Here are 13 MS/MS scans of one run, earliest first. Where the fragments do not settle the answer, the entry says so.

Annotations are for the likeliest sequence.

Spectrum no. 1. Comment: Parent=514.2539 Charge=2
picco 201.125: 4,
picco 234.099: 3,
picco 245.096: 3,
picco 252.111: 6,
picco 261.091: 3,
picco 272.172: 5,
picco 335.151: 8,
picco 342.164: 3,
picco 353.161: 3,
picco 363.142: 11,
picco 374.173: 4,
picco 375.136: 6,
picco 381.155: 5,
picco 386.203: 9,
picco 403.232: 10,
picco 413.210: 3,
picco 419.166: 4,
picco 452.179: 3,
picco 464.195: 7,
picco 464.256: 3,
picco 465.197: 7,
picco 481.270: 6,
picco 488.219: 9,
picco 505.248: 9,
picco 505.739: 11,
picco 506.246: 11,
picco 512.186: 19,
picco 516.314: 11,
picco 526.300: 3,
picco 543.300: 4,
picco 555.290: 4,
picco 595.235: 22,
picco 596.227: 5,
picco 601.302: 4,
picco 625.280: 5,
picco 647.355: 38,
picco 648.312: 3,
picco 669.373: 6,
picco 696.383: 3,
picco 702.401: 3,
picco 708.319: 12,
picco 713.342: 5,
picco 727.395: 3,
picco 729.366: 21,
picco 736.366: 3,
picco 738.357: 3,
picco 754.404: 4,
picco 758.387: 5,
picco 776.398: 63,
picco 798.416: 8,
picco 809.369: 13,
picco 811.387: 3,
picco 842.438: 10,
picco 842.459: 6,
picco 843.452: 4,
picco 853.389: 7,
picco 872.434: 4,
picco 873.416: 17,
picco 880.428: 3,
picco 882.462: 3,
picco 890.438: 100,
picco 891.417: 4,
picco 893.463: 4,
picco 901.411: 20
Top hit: none found

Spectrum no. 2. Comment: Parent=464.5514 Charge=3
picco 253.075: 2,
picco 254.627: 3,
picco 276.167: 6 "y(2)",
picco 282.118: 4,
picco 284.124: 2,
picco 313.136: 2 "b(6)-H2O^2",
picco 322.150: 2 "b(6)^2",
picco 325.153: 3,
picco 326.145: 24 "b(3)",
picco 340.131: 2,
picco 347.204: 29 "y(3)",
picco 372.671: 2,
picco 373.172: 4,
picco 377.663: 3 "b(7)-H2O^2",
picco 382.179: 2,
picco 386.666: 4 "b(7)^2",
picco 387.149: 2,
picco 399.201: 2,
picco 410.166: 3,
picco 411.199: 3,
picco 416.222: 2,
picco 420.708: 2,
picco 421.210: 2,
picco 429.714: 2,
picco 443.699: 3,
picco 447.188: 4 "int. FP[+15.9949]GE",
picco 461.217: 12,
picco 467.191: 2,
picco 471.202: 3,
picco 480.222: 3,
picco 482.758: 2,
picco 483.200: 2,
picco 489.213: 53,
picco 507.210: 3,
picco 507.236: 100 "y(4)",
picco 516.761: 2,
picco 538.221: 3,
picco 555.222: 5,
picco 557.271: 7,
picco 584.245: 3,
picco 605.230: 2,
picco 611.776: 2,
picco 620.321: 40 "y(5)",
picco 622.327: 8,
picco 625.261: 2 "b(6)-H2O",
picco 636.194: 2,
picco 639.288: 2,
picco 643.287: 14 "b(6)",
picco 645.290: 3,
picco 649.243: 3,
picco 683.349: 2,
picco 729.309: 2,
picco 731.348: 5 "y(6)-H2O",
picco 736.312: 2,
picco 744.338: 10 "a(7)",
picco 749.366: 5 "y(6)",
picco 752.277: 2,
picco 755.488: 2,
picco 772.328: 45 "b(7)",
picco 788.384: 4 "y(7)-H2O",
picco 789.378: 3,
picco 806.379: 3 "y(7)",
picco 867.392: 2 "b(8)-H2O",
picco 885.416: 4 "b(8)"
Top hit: STHFP[+15.9949]GELC[+57.0215]ATR
Certainty: possible, 55%
Could also be: STH[+15.9949]FPGELC[+57.0215]ATR, unlikely, 10%; none of these, unlikely, 35%

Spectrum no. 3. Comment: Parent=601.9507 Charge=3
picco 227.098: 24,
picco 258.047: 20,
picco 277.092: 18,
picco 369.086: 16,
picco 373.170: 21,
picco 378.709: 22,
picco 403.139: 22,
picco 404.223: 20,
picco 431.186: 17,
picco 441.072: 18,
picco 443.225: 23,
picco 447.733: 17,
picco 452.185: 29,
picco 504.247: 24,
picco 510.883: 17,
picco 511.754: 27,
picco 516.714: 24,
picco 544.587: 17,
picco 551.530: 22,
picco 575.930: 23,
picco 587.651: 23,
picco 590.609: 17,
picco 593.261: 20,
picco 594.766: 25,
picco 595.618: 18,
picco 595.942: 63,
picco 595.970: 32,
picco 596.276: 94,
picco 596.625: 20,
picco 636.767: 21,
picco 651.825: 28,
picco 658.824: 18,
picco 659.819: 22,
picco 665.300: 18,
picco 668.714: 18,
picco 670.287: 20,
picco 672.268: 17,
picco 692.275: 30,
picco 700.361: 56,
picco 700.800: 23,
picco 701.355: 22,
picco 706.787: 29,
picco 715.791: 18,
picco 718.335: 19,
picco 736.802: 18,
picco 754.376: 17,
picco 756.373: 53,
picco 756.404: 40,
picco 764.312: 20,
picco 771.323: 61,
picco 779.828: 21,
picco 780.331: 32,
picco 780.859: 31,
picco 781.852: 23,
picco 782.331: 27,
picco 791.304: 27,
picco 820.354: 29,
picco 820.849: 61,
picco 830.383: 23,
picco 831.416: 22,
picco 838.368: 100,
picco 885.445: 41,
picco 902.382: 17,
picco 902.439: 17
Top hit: none found

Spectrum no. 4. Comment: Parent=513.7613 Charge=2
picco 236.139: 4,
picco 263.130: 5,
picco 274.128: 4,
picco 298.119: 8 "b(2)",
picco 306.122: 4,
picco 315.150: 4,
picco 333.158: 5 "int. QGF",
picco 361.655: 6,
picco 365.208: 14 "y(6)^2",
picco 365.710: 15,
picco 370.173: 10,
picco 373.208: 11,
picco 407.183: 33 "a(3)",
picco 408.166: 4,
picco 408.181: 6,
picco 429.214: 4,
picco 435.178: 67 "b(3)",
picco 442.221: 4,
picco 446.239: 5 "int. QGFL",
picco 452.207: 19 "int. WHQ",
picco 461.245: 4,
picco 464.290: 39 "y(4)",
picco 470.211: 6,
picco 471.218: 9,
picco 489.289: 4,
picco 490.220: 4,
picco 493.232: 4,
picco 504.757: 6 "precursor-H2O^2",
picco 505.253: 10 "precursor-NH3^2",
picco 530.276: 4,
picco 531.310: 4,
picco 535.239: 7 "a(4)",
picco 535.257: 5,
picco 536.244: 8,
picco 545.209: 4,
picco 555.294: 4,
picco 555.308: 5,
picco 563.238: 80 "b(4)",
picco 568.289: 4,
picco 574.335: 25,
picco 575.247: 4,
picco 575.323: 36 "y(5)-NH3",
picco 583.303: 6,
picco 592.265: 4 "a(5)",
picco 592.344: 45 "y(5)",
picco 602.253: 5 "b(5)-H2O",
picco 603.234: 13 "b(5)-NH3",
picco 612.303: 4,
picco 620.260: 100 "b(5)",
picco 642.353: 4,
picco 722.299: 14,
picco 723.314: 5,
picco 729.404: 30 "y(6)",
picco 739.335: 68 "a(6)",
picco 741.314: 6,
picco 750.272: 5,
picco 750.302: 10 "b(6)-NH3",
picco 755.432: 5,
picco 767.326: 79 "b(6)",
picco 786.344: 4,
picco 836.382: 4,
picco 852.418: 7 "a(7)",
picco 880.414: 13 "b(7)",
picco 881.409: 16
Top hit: [-18.0106]-EWHQGFLK
Certainty: likely, 75%
Could also be: none of these, unlikely, 25%

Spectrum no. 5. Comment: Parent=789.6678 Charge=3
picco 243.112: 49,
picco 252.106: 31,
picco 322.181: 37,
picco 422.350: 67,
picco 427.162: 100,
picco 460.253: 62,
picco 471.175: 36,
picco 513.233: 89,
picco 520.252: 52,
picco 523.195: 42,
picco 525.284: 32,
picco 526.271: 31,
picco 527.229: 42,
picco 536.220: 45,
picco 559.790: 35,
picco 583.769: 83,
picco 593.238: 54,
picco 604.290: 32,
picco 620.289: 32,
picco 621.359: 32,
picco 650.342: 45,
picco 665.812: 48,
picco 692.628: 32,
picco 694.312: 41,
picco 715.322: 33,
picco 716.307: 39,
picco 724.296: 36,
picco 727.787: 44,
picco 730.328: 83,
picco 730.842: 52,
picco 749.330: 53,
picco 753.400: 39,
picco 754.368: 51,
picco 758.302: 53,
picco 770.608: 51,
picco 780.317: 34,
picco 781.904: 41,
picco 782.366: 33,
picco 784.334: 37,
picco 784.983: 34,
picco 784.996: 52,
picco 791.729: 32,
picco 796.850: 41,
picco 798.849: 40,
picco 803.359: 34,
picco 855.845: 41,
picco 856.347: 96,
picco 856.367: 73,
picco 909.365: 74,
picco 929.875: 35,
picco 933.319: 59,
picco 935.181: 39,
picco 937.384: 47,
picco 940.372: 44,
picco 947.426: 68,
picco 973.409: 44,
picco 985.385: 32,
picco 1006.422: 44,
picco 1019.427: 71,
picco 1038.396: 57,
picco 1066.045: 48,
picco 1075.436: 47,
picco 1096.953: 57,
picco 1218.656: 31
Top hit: not identified

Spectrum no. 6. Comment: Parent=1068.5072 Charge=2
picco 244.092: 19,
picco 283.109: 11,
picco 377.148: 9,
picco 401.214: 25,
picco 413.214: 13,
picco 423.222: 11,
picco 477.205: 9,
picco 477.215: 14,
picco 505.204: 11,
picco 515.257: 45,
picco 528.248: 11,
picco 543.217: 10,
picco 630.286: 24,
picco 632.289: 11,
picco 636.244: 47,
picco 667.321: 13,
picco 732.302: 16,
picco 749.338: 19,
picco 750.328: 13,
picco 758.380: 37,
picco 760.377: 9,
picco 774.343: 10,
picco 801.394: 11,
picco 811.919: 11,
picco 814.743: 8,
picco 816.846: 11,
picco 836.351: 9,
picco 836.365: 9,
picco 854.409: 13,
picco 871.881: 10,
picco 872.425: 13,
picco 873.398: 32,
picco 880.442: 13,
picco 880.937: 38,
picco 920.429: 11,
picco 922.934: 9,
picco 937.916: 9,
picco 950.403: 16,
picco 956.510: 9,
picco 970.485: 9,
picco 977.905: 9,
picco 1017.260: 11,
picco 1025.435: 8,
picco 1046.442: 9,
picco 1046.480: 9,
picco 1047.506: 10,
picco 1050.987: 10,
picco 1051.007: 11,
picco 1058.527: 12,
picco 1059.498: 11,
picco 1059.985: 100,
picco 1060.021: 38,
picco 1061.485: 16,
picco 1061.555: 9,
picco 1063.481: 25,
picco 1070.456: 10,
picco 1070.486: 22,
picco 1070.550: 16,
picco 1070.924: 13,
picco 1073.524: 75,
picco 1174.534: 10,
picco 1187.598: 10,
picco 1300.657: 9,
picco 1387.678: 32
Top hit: no reliable match

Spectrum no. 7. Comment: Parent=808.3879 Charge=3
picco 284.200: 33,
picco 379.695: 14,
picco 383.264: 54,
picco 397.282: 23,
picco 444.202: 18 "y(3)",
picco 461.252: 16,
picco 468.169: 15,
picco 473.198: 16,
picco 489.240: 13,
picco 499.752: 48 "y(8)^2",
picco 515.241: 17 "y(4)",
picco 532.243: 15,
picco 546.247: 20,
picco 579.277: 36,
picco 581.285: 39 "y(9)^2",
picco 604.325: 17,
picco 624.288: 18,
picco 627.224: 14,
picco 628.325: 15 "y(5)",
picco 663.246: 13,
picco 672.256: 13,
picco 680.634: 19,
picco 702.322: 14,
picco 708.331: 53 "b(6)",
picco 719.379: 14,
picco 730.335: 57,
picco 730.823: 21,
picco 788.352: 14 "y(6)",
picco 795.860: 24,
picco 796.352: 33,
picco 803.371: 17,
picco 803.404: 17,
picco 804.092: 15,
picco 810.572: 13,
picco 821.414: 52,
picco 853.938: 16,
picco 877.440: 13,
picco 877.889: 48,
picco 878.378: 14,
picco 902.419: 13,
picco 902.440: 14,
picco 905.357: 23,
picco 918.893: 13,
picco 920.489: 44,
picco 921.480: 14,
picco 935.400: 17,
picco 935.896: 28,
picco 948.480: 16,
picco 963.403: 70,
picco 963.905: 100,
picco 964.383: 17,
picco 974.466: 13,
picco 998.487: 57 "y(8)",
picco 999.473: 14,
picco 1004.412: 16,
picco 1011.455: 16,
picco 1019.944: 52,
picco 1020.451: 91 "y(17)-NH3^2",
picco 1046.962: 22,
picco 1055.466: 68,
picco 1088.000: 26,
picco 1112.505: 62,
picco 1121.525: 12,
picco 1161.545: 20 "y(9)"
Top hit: HIDVNEPINNDYPLC[+57.0215]IAC[+57.0215]HK picked at isotope +1
Certainty: likely, 75%
Could also be: HIDVNEIPNNDYPLC[+57.0215]IAC[+57.0215]HK picked at isotope +1, unlikely, 10%; none of these, unlikely, 15%

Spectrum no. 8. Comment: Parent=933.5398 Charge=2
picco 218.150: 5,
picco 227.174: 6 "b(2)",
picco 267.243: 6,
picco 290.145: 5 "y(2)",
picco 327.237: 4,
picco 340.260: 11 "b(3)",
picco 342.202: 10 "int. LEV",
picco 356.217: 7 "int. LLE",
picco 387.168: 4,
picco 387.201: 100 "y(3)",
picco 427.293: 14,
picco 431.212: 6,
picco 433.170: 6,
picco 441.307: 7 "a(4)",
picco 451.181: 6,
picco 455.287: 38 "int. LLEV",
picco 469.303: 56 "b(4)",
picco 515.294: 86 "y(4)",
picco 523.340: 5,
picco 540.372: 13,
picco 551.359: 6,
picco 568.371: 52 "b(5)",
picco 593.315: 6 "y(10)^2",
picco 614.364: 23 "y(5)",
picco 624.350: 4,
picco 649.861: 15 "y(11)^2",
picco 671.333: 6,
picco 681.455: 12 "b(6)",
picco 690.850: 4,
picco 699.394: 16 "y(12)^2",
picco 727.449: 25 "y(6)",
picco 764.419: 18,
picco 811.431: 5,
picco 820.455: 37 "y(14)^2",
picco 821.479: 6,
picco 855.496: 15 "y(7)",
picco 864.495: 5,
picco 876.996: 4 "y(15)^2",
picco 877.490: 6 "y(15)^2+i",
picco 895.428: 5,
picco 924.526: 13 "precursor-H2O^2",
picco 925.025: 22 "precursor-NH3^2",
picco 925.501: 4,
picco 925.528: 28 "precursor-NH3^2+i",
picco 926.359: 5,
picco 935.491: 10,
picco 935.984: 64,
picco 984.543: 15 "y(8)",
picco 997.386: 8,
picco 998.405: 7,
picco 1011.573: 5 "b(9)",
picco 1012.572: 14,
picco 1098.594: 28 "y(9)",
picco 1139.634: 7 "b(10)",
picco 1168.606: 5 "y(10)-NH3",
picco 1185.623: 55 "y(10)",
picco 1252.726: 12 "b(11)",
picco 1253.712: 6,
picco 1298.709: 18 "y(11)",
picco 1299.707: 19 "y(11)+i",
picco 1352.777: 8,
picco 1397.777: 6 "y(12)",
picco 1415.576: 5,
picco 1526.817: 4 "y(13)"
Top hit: LLLEVISNEQLVKPDR
Certainty: confident, 99%
PTMs: none; Order not fixed by the main ion series: D15-R16

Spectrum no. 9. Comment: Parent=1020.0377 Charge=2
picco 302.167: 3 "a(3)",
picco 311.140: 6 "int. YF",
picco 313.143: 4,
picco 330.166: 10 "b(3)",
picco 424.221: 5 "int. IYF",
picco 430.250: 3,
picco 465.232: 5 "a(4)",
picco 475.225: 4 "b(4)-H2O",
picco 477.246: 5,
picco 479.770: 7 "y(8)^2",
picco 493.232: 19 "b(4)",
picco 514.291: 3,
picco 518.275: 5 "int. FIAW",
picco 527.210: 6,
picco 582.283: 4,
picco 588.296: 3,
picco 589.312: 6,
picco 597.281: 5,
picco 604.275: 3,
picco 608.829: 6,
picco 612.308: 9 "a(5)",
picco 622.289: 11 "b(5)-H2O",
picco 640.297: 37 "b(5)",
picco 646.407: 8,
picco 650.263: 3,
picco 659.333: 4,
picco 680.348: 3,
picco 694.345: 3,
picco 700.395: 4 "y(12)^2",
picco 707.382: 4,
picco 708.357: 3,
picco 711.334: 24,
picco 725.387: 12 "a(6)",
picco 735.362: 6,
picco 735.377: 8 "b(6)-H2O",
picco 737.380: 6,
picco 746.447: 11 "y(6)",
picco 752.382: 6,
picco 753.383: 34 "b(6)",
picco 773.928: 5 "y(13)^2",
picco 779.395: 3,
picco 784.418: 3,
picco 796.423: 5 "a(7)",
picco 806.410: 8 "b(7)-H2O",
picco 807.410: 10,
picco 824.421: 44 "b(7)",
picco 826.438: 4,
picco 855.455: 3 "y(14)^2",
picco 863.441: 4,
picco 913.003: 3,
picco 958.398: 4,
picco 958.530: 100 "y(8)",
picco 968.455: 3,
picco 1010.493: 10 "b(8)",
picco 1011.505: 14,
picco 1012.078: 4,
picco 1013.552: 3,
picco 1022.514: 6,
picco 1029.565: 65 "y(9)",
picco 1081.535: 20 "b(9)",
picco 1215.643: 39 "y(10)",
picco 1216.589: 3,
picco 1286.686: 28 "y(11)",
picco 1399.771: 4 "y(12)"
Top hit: SEIYFIAWAPDTATIK[+57.0215]R
Certainty: likely, 65%
Could also be: none of these, unlikely, 35%

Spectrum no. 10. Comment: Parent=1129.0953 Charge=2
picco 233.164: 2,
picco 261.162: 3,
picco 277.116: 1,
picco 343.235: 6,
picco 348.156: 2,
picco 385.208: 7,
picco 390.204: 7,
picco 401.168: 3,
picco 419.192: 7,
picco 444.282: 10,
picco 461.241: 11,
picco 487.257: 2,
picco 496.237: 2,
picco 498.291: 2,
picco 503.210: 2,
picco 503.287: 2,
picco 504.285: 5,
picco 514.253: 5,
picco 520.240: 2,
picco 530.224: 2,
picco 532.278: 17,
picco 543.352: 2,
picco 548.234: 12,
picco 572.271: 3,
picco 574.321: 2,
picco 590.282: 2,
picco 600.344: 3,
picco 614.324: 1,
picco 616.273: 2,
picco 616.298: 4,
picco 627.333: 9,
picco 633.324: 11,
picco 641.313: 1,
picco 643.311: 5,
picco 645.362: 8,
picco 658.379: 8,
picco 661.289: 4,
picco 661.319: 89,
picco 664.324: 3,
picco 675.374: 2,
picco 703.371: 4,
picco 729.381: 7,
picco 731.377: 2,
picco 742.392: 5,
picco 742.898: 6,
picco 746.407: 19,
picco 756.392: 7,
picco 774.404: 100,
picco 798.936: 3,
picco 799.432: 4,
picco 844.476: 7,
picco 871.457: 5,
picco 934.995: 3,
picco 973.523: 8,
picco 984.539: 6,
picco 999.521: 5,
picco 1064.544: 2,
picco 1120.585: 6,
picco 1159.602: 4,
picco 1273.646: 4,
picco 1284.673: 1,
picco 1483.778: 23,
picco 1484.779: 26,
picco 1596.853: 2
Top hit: no reliable match

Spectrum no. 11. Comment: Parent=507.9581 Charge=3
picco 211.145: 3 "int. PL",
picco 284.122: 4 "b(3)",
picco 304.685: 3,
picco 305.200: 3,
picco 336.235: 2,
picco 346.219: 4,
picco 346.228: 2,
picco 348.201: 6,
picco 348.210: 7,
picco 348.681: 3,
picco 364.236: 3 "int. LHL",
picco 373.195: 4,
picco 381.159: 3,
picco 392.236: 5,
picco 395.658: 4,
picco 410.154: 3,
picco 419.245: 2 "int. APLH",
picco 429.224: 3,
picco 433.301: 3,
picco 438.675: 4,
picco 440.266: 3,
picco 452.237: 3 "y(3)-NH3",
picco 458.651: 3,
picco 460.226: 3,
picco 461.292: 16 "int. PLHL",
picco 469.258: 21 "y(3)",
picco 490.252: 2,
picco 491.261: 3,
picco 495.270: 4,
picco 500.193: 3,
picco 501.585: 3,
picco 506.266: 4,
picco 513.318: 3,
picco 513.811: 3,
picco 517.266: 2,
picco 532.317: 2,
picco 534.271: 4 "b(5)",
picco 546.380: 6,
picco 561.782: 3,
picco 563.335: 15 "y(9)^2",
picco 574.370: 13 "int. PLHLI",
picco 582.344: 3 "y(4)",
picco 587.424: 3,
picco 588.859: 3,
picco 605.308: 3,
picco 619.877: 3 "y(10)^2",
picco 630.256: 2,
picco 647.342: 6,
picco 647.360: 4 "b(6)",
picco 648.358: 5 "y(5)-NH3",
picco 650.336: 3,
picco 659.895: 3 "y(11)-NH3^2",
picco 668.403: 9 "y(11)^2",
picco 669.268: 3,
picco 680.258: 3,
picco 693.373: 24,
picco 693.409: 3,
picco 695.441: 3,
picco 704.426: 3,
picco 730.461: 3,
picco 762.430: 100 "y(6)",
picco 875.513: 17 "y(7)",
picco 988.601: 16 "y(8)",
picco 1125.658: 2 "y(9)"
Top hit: DAPLHLIPT[-18.0106]LFFR
Certainty: possible, 45%
Could also be: DAPLHIIPT[-18.0106]LFFR, possible, 45%

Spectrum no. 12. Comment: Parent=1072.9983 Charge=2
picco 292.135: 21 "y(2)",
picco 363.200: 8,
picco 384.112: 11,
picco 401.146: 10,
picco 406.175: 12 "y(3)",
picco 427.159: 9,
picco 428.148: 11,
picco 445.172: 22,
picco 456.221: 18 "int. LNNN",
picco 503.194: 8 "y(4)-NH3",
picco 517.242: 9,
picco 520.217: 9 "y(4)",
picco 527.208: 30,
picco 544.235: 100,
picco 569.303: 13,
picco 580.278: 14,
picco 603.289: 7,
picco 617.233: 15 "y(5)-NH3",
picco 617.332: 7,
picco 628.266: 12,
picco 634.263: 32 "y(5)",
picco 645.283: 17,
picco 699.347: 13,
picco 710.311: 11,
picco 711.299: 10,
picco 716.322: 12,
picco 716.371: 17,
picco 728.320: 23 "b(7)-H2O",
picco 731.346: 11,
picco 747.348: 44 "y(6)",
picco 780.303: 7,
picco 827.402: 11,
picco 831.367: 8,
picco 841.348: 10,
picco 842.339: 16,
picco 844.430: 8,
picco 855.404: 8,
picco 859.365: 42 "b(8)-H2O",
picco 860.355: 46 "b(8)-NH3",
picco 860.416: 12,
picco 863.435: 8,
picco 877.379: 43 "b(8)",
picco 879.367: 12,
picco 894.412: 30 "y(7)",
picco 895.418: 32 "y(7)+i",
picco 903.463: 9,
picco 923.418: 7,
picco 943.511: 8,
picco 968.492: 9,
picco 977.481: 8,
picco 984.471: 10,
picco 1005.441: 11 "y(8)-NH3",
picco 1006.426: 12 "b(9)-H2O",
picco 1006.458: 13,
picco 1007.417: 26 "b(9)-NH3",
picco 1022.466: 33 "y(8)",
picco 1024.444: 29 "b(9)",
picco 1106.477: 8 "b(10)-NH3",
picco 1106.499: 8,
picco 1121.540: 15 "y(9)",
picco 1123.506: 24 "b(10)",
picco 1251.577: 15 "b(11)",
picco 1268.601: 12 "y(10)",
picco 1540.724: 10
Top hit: D[+57.0215]STNVTAMFVQFLNNNLC[+57.0215]
Certainty: possible, 50%
Could also be: none of these, possible, 50%

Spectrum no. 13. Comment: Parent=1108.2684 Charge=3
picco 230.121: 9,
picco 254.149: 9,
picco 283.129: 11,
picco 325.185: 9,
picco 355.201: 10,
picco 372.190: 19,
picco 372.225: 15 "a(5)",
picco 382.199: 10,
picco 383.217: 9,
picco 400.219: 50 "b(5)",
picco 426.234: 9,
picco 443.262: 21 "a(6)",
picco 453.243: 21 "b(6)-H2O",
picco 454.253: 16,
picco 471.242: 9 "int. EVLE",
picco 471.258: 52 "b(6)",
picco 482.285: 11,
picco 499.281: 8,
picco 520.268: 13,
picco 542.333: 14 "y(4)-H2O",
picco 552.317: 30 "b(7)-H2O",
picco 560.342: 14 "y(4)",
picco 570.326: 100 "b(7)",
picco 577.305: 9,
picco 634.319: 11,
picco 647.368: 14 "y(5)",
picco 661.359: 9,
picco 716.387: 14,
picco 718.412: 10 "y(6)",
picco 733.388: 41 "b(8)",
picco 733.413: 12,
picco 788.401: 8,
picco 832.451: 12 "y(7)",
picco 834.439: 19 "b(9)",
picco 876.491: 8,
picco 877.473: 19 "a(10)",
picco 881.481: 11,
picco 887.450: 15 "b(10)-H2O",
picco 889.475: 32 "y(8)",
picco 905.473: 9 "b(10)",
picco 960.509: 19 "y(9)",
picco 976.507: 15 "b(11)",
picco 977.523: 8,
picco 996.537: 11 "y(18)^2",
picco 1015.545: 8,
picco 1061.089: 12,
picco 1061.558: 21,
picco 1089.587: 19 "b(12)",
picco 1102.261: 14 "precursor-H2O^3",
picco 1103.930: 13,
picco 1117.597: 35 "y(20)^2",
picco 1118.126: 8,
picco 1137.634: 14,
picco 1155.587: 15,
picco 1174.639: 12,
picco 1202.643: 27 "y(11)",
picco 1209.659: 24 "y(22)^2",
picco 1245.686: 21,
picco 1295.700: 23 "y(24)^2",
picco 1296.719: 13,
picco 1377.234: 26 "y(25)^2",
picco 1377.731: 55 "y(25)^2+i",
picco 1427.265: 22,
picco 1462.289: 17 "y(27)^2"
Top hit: VGATAAVYTAAILEYLTAEVLELAGNASK[+57.0215]DLK
Certainty: likely, 65%
Could also be: VGATAAVYTAAILEYLTAEVLELAGNASKDLK[+57.0215], unlikely, 5%; none of these, unlikely, 30%

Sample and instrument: Source organism: Adineta vaga. Conditions of this sample: material: whole animal soluble protein extract. Cleaved with trypsin. Acquired on timsTOF Pro.